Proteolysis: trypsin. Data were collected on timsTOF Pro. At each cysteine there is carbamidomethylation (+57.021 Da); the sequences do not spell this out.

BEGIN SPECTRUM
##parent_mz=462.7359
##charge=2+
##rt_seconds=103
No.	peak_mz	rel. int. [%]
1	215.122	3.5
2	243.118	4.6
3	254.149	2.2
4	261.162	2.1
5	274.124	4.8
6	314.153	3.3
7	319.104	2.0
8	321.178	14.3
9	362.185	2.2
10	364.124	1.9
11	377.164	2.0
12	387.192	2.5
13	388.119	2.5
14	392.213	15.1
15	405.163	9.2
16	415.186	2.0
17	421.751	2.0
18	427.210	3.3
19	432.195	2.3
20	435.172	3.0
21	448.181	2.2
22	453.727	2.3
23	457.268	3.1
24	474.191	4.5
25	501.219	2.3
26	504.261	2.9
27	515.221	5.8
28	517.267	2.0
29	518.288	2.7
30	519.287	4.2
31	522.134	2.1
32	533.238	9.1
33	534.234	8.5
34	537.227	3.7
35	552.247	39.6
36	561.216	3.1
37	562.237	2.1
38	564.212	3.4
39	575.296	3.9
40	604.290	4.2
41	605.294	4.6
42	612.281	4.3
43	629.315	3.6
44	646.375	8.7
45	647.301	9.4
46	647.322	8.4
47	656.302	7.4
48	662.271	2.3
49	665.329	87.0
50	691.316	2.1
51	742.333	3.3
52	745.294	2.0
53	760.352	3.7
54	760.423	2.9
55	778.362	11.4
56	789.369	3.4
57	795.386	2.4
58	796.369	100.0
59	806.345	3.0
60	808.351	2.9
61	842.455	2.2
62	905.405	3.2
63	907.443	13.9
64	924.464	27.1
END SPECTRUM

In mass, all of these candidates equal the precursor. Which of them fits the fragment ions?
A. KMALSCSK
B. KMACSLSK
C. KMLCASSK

Candidate C, KMLCASSK.

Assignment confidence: 0.99
Peak annotations: [(243.118, "b2-NH3"), (274.124, "internal-LC"), (321.178, "y3"), (392.213, "y4"), (405.163, "internal-MLC"), (432.195, "internal-LCAS"), (453.727, "precursor-H2O++"), (534.234, "y5-H2O"), (552.247, "y5"), (604.290, "b5"), (647.322, "y6-H2O"), (665.329, "y6"), (691.316, "b6"), (760.352, "b7-H2O"), (778.362, "b7"), (796.369, "y7"), (924.464, "precursor")]